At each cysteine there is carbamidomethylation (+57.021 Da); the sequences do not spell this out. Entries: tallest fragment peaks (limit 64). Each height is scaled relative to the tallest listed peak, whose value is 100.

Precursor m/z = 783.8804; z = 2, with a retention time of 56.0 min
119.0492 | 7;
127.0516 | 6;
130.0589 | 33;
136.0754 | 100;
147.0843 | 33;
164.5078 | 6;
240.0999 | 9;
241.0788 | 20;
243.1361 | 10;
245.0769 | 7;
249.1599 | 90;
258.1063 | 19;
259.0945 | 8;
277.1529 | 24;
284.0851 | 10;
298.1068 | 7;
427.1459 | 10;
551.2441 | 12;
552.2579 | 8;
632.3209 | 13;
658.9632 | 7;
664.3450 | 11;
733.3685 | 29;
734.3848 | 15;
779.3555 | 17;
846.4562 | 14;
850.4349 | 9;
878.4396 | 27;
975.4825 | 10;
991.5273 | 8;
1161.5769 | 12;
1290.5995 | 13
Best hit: YLEGEEITNEELK (high, 99%)
PTMs: none
Molecular formula: C68H107N15O27
Error: +0.1 ppm
Share of listed intensity explained: 47%
Bonds covered: 4 of 12
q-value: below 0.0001
Protein: Elongation factor G (fusA, P64022)
Protein's organism: Streptococcus pneumoniae
Observed mass: 1565.746 Da
Order not shown by the fragments: Y1-L2, E3-E6, N9-K13
Ions assigned:
m/z 632.32: y5
m/z 733.37: y6
m/z 846.46: y7
m/z 1290.60: y11
m/z 277.15: b2
m/z 249.16: a2
m/z 136.08: immonium Y

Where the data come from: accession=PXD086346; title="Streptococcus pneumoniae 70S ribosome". This sample is of Streptococcus pneumoniae TIGR4 origin. Experimental condition: strain: TIGR4; material: purified 70S ribosome; genotype: wild type; extract: in-gel trypsin digest, three gel slices. Proteolysis: trypsin. Instrument = Q Exactive HF.